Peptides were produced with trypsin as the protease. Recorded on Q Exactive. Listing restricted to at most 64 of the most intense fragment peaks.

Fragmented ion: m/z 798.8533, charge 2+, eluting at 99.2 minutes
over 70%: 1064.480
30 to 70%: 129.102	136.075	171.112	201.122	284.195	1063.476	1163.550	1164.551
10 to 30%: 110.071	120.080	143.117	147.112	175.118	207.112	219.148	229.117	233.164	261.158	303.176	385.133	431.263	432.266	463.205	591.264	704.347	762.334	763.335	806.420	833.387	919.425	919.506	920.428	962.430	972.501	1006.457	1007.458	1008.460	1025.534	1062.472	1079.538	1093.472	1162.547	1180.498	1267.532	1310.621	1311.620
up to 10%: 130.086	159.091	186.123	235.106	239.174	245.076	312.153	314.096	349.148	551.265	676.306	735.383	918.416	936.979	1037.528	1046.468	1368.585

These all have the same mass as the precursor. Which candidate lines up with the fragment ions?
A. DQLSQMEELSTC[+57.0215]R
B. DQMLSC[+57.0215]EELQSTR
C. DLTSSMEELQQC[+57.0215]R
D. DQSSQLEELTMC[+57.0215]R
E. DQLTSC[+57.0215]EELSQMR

C, peptide DLTSSMEELQQC[+57.0215]R. How many b and y ions match? 1 for A, 1 for B, 11 for C, 1 for D and 1 for E.

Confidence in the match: 98%
Peak assignments: 175.12 (y1+) | 463.21 (y3+) | 591.26 (y4+) | 704.35 (y5+) | 833.39 (y6+) | 962.43 (y7+) | 1093.47 (y8+) | 1180.50 (y9+) | 1267.53 (y10+) | 1368.59 (y11+) | 229.12 (b2+) | 312.15 (b3-H2O+) | 201.12 (a2+)